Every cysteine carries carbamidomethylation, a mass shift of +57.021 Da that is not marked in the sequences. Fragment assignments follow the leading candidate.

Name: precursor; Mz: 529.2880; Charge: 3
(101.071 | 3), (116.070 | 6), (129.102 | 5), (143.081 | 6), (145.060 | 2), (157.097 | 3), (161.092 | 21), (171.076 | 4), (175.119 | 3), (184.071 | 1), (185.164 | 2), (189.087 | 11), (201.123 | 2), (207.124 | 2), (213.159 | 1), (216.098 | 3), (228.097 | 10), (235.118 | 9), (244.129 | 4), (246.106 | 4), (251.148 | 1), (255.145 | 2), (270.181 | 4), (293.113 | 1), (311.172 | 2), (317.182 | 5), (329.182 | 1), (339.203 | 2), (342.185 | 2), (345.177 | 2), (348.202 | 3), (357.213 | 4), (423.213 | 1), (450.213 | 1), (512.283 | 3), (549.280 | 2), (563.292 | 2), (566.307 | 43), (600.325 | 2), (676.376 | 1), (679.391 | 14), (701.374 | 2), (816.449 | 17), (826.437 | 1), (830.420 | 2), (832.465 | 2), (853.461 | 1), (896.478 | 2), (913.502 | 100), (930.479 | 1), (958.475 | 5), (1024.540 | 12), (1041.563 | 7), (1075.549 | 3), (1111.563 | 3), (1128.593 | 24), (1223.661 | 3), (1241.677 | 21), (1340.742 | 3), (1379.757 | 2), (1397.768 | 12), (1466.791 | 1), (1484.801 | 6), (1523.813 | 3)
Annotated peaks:
101.071,immonium Q
129.102,int. GV-CO
145.060,int. SG
157.097,int. GV
161.092,a2
171.076,b2-H2O
175.119,y1
185.164,int. VL-CO
189.087,b2
201.123,int. LS
207.124,int. PH-CO
213.159,int. VL
216.098,int. SQ
228.097,b3-H2O
235.118,int. PH
244.129,int. SGV
246.106,b3
251.148,int. HL
270.181,int. GVL
311.172,int. LSQ-H2O
317.182,a4
329.182,int. LSQ
345.177,b4
348.202,int. PHL
357.213,int. SGVL
549.280,y4-NH3
566.307,y4
679.391,y5
816.449,y6
896.478,y7-NH3
913.502,y7
1024.540,y8-NH3
1041.563,y8
1111.563,y9-NH3
1128.593,y9
1223.661,y10-H2O
1241.677,y10
1340.742,y11
1379.757,y12-H2O
1397.768,y12
1466.791,y13-H2O
1484.801,y13
Rank 1: TSGVLSQPHLPFFR (0.99)
Formula: C74H112N20O19 | Monoisotopic mass: 1584.8413 Da | Mass error: +0.6 ppm | Cleavages seen: 11 of 13 | Order taken from the database: P11-F13

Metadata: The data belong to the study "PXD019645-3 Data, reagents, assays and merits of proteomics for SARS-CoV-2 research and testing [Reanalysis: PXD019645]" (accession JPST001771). Protease used: trypsin. Mass spectrometer used: Orbitrap Fusion Lumos.